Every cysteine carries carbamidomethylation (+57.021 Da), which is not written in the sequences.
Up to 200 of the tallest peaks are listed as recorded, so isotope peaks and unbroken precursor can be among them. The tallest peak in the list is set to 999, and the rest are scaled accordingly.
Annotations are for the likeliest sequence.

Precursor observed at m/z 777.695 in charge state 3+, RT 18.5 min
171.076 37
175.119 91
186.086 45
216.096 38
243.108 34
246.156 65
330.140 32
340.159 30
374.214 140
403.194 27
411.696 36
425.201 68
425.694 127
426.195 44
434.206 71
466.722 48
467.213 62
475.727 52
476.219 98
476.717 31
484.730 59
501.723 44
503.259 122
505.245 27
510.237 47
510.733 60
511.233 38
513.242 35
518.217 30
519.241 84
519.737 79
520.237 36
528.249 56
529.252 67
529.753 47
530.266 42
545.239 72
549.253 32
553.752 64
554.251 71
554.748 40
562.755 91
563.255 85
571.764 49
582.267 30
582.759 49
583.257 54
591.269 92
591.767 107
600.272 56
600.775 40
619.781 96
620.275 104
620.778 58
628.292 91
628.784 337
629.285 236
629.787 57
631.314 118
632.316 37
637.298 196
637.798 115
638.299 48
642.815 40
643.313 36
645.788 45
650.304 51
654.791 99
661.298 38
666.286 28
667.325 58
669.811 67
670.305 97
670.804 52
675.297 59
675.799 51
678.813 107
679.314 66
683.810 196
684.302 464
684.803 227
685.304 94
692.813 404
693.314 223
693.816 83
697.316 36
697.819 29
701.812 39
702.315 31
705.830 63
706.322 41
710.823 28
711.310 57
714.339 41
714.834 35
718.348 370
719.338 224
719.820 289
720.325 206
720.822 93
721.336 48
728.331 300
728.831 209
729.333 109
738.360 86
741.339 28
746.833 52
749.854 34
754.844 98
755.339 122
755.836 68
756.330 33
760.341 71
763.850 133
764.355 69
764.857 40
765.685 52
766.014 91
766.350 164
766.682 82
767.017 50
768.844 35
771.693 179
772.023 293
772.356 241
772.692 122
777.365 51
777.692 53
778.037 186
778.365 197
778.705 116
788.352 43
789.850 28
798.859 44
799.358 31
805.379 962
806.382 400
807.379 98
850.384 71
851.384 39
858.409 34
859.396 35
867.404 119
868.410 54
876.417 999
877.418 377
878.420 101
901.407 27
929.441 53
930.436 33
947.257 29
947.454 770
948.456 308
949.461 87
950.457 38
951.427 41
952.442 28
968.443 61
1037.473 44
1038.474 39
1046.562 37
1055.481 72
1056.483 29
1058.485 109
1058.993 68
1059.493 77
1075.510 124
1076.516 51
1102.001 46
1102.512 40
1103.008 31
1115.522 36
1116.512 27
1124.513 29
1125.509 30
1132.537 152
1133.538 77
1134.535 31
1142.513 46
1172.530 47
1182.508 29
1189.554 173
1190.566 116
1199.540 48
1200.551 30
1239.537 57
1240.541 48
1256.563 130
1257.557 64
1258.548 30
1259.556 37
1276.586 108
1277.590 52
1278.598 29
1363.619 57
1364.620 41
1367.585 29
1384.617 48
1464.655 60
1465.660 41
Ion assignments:
| m/z | ion |
|---|---|
| 175.12 | y1 |
| 246.16 | y2 |
| 374.21 | y3 |
| 503.26 | y4 |
| 631.31 | y5 |
| 718.35 | y6 |
| 805.38 | y7 |
| 403.19 | y7++ |
| 876.42 | y8 |
| 947.45 | y9 |
| 1075.51 | y10 |
| 1132.54 | y11 |
| 1189.55 | y12 |
| 1276.59 | y13 |
| 1363.62 | y14 |
| 1464.66 | y15 |
| 901.41 | y18++ |
| 1058.49 | y21++ |
| 1102.00 | y22++ |
| 216.10 | b2 |
| 530.27 | b5 |
| 667.33 | b6 |
| 738.36 | b7 |
| 867.40 | b8 |
| 434.21 | b8++ |
| 484.73 | b9++ |
| 1055.48 | b10 |
| 528.25 | b10++ |
| 1142.51 | b11 |
| 571.76 | b11++ |
| 1199.54 | b12 |
| 600.27 | b12++ |
| 1256.56 | b13 |
| 628.78 | b13++ |
| 1384.62 | b14 |
| 692.81 | b14++ |
| 728.33 | b15++ |
| 763.85 | b16++ |
| 788.35 | y7-NH3 |
| 858.41 | y8-H2O |
| 859.40 | y8-NH3 |
| 929.44 | y9-H2O |
| 529.25 | y10-H2O++ |
| 1172.53 | y12-NH3 |
| 1259.56 | y13-NH3 |
| 513.24 | b5-NH3 |
| 650.30 | b6-NH3 |
| 850.38 | b8-NH3 |
| 425.20 | b8-H2O++ |
| 425.69 | b8-NH3++ |
| 951.43 | b9-NH3 |
| 475.73 | b9-H2O++ |
| 476.22 | b9-NH3++ |
| 1037.47 | b10-H2O |
| 519.24 | b10-H2O++ |
| 1124.51 | b11-H2O |
| 562.76 | b11-H2O++ |
| 1182.51 | b12-NH3 |
| 591.27 | b12-H2O++ |
| 1239.54 | b13-NH3 |
| 619.78 | b13-H2O++ |
| 620.28 | b13-NH3++ |
| 1367.59 | b14-NH3 |
| 683.81 | b14-H2O++ |
| 684.30 | b14-NH3++ |
| 719.82 | b15-NH3++ |
| 754.84 | b16-H2O++ |
| 755.34 | b16-NH3++ |
| 798.86 | b17-NH3++ |
| 771.69 | precursor-H2O+++ |
| 772.02 | precursor-NH3+++ |
| 777.69 | precursor+++ |
| 186.09 | internal-GQ |
| 243.11 | internal-GGQ |
| 330.14 | internal-SGGQ |
| 426.20 | b8-NH3++ iso1 |
| 476.72 | b9-NH3++ iso1 |
| 529.75 | y10-H2O++ iso1 |
| 563.26 | b11-H2O++ iso1 |
| 591.77 | b12-H2O++ iso1 |
| 600.78 | b12++ iso1 |
| 620.78 | b13-NH3++ iso1 |
| 629.29 | b13++ iso1 |
| 629.79 | b13++ iso2 |
| 632.32 | y5 iso1 |
| 684.80 | b14-NH3++ iso1 |
| 685.30 | b14-NH3++ iso2 |
| 693.31 | b14++ iso1 |
| 693.82 | b14++ iso2 |
| 720.33 | b15-NH3++ iso1 |
| 720.82 | b15-NH3++ iso2 |
| 728.83 | b15++ iso1 |
| 729.33 | b15++ iso2 |
| 755.84 | b16-NH3++ iso1 |
| 756.33 | b16-NH3++ iso2 |
| 764.36 | b16++ iso1 |
| 764.86 | b16++ iso2 |
| 772.36 | precursor-NH3+++ iso1 |
| 772.69 | precursor-NH3+++ iso2 |
| 799.36 | b17-NH3++ iso1 |
| 806.38 | y7 iso1 |
| 807.38 | y7 iso2 |
| 851.38 | b8-NH3 iso1 |
| 868.41 | b8 iso1 |
| 877.42 | y8 iso1 |
| 878.42 | y8 iso2 |
| 930.44 | y9-H2O iso1 |
| 948.46 | y9 iso1 |
| 949.46 | y9 iso2 |
| 950.46 | y9 iso3 |
| 1038.47 | b10-H2O iso1 |
| 1056.48 | b10 iso1 |
| 1058.99 | y21++ iso1 |
| 1059.49 | y21++ iso2 |
| 1076.52 | y10 iso1 |
| 1102.51 | y22++ iso1 |
| 1103.01 | y22++ iso2 |
| 1125.51 | b11-H2O iso1 |
| 1133.54 | y11 iso1 |
| 1134.54 | y11 iso2 |
| 1190.57 | y12 iso1 |
| 1200.55 | b12 iso1 |
| 1240.54 | b13-NH3 iso1 |
| 1257.56 | b13 iso1 |
| 1277.59 | y13 iso1 |
| 1278.60 | y13 iso2 |
| 1364.62 | y14 iso1 |
| 1465.66 | y15 iso1 |
Best candidate: QSGTRHAETSSGGQAASSQEQAR (99%)
Mods: none
Species: Homo sapiens

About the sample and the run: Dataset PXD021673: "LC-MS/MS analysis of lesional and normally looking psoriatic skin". Organism of origin: Homo sapiens. Sample details: material: healthy skin; clinical group: healthy volunteer. The proteins had been digested by trypsin. The instrument in this experiment was Q Exactive; ions were fragmented by HCD.